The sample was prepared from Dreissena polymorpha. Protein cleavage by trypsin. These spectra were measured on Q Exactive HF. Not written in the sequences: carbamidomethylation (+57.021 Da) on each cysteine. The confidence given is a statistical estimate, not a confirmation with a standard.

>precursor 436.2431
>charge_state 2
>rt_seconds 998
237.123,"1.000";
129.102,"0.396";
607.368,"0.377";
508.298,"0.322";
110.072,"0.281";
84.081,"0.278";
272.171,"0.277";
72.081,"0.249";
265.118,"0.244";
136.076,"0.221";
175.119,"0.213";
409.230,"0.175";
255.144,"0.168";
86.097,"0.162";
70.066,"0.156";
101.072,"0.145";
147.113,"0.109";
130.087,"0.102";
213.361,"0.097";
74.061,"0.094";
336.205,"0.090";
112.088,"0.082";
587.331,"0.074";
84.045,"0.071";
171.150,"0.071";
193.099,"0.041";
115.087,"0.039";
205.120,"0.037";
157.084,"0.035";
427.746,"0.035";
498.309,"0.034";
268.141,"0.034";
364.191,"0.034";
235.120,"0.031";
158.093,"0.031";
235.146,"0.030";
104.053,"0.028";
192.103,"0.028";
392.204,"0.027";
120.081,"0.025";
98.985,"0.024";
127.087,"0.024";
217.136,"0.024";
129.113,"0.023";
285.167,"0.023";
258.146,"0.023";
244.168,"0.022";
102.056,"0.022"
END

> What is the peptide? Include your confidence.
TYVVHPR (confidence 0.99)

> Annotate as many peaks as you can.
70.066 = imm(P), 72.081 = imm(V), 74.061 = a(1), 110.072 = imm(H), 112.088 = imm(R-NH3), 129.113 = imm(R), 136.076 = imm(Y), 158.093 = y(1)-NH3, 175.119 = y(1), 235.120 = internal HP, 237.123 = a(2), 255.144 = y(2)-NH3, 265.118 = b(2), 272.171 = y(2), 336.205 = internal VVH, 364.191 = b(3), 392.204 = y(3)-NH3, 409.230 = y(3), 508.298 = y(4), 607.368 = y(5)

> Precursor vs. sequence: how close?
The deviation from the calculated m/z of 436.2429 is +0.5 ppm.

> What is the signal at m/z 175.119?
m/z 175.119 is assigned as y(1), that is, the last residue (R), charge 1+.

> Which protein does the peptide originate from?
NIPSNAP domain-containing protein (DPMN_162890, A0A9D4ITY3), residues 39 to 45.